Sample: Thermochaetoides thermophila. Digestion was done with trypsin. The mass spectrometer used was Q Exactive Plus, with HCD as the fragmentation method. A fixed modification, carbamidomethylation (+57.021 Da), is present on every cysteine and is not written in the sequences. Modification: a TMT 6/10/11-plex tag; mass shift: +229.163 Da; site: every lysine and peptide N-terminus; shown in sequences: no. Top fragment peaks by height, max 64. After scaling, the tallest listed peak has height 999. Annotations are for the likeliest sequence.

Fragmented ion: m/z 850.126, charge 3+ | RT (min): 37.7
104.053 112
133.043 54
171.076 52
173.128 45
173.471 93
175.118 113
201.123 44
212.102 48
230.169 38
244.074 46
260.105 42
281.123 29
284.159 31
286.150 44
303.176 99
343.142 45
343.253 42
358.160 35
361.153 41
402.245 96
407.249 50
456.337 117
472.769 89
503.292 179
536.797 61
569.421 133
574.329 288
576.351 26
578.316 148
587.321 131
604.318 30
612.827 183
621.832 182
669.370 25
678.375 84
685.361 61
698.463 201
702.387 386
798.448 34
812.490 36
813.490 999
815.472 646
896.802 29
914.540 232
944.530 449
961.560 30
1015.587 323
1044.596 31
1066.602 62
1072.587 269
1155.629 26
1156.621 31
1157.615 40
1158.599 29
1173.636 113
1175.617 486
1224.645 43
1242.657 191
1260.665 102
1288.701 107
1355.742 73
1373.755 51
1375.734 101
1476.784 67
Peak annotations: y1 at 175.118, y2 at 303.176, y3 at 402.245, y4 at 503.292, y5 at 574.329, y6 at 702.387, y7 at 815.472, y8 at 914.540, y9 at 1015.587, y10 at 1175.617, y11 at 1288.701, y12 at 1375.734, y13 at 1476.784, b1 at 343.253, b2 at 456.337, b3 at 569.421, b4 at 698.463, b5 at 813.490, b6 at 944.530, b7 at 1072.587, b8 at 1173.636, b9 at 1260.665, b10 at 1373.755, y2-NH3 at 286.150, y6-NH3 at 685.361, y7-NH3 at 798.448, y10-H2O at 1157.615, y10-NH3 at 1158.599, b8-H2O at 1155.629, b9-H2O at 1242.657, b10-H2O at 1355.742, a7 at 1044.596, SL-CO internal at 173.128, SL internal at 201.123, MQ internal at 260.105, MQT-H2O internal at 343.142, LED internal at 358.160, MQT internal at 361.153, M immonium at 104.053, C(cam) immonium at 133.043, whole tag at 230.169
Sequence: LILEDMQTSLCTVLQATVQR
P(correct): 99%
Mods: only the fixed ones
Monoisotopic mass: 2547.3603 Da
Matched intensity: 81%
Backbone bonds with an ion: 19 of 19
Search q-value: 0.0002
Protein: Importin-95 (CTHT_0012280, G0S143)
Location: 572-591
Species: Chaetomium thermophilum
Observed mass: 2547.356 Da
Order not shown by the fragments: none